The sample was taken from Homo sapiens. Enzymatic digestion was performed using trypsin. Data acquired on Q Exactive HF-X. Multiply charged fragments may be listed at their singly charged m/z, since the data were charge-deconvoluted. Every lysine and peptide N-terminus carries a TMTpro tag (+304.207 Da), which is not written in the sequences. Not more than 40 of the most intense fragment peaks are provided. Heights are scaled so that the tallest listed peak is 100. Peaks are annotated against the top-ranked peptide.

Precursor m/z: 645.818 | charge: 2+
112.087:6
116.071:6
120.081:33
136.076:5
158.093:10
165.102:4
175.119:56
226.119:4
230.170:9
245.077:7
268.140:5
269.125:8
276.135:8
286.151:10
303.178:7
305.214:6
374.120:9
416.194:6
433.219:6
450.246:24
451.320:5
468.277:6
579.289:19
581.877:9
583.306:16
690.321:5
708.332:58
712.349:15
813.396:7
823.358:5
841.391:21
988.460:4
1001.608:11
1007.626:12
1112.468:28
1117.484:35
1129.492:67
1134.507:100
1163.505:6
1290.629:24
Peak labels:
mz,ion
175.12,y1+
303.18,y2+
450.25,y3+
579.29,y4+
708.33,y5+
823.36,y6+
468.28,b1+
583.31,b2+
712.35,b3+
841.39,b4+
988.46,b5+
158.09,y1-NH3+
286.15,y2-NH3+
433.22,y3-NH3+
690.32,y5-H2O+
813.40,a4+
1290.63,p+
245.08,int DE
276.14,int FQ
374.12,int DEE
112.09,R-NH3 immonium
120.08,F immonium
136.08,Y immonium
305.21,intact tag
Top candidate: YDEEFQR
Est. probability: 0.99
Modifications: only the fixed ones
Theoretical neutral mass: 1289.6213 Da
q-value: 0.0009
Source protein: Exportin-2 (CSE1L, P55060)
Measured neutral mass: 1289.621 Da